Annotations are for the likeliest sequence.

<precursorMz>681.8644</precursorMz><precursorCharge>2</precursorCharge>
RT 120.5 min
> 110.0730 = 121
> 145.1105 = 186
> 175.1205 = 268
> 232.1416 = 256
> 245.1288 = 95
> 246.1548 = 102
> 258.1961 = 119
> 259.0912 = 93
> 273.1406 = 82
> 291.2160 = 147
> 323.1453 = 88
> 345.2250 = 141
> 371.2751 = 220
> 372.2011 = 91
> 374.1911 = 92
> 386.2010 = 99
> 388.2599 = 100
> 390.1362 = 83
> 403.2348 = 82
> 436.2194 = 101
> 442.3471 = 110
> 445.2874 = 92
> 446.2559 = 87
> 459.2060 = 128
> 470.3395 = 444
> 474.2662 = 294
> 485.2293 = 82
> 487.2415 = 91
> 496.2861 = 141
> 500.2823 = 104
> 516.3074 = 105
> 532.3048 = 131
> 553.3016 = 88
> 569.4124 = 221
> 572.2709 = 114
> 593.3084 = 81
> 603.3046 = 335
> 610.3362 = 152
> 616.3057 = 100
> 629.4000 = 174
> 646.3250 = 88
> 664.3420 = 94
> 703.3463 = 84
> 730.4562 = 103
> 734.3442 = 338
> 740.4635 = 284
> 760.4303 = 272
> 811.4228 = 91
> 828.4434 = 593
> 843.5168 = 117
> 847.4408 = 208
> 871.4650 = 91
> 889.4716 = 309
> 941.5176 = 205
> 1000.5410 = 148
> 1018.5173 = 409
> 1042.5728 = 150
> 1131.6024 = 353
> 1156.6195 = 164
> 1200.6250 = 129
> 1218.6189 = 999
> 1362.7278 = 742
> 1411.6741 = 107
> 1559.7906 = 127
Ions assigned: 175.1205 y1 +R; 403.2348 y3 +ID; 516.3074 y4 +L; 629.4000 y5 +L; 760.4303 y6 +M; 889.4716 y7 +E; 1018.5173 y8 +E; 1131.6024 y9 +L; 232.1416 b1 +[iTRAQ4plex]-S; 345.2250 b2 +L; 474.2662 b3 +E; 603.3046 b4 +E; 734.3442 b5 +M; 847.4408 b6 +L; 386.2010 y3-NH3; 871.4650 y7-H2O; 1362.7278 parent; 145.1105 cleaved tag
Sequences that fit:
1) [iTRAQ4plex]-SLEEMLLIDR (prob. 0.99)
Elemental formula: C56[13C]3H103N14[15N]O19S
Mass error: -15.0 ppm
Share of listed intensity explained: 39%
Bond coverage: 8 of 9
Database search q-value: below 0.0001
Likely interfering peptide: [iTRAQ4plex]-ILVVGGGM[Oxidation]GGTIFANHLAR [z=3] - 246.1548 y2; 371.2751 b2; 569.4124 b4; 610.3362 y5; 828.4434 y7; 1042.5728 y9; 1156.6195 y11

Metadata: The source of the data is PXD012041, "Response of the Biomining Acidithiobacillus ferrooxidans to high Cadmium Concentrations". Sampled organism(s): Acidithiobacillus ferrooxidans ATCC 53993. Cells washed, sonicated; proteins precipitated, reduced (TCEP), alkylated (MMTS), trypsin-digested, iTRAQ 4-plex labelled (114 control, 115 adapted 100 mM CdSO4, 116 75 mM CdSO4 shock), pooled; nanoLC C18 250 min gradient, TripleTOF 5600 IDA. Experimental condition: strain: ATCC 53993; material: cells; itraq mix: control (114), adapted to 100 mM CdSO4 (115), 60 min shock in 75 mM CdSO4 (116). The proteins were cleaved with trypsin. The spectra were recorded on TripleTOF 5600.